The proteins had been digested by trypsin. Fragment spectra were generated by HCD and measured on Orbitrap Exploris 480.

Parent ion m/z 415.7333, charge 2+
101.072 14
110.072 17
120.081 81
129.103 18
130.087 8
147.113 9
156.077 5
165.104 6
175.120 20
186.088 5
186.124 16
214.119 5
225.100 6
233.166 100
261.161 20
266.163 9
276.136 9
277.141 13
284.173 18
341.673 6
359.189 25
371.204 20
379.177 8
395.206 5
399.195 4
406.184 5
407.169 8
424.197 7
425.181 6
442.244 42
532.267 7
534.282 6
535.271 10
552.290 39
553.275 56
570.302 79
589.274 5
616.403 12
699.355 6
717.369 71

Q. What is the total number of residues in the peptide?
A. It has 7 residues.

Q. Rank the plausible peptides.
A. LFQASHK
Estimated probability: 99%

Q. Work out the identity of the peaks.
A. 233.166 = a2; 120.081 = Imm-F; 570.302 = y5; 717.369 = y6; 553.275 = y5-NH3; 442.244 = y4; 552.290 = y5-H2O; 359.189 = y6++; 261.161 = b2; 371.204 = y3; 129.103 = y1-H2O; 284.173 = y2; 110.072 = Imm-H; 101.072 = Imm-Q; 277.141 = y5-NH3++; 147.113 = y1; 266.163 = y2-H2O; 276.136 = internal FQ; 130.087 = y1-NH3; 424.197 = internal QASH; 225.100 = internal SH; 699.355 = y6-H2O

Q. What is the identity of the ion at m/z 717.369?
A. m/z 717.369 is assigned as y6, that is, the last 6 residues (FQASHK), charge 1+.